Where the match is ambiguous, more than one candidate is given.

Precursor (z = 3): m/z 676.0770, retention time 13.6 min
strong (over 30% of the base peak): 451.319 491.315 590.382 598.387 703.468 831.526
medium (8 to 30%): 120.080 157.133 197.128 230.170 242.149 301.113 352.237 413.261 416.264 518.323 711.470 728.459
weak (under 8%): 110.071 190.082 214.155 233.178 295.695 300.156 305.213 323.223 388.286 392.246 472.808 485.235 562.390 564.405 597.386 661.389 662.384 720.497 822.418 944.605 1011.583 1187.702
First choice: [+304.2071]-SVVLQLADGQIFK[+304.2071] (secure, 99%)
Mods: a TMTpro tag on the N-terminus and a TMTpro tag on K13; Error: -1.4 ppm; Explained intensity: 72%; Bond coverage: 11 of 12; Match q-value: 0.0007; Protein's organism: Homo sapiens; Residues the ladder does not order: D8-G9
Ions assigned:
mz,ion
590.382,b3
598.387,y2
703.468,b4
451.319,y1
831.526,b5
491.315,b2
242.149,int(LQ)
711.470,y3
120.080,imm(F)
301.113,int(DGQ)
662.384,y9(2+)
944.605,b6
1011.583,y6
392.246,b1
214.155,int(LQ-CO)
305.213,intact tag
300.156,int(LAD)
1187.702,b9
562.390,a3

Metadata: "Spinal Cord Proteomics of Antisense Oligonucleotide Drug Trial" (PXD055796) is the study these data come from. Organism(s): Homo sapiens. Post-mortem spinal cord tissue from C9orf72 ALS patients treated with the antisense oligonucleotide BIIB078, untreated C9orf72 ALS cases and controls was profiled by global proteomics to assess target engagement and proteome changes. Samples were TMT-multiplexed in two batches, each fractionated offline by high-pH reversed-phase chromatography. Sample details: run type: fraction series; material: spinal cord tissue; extract: high-pH reversed-phase peptide fraction; fraction: 23. Enzyme used for proteolysis: trypsin. Spectra were acquired by HCD fragmentation; the instrument was Orbitrap Astral.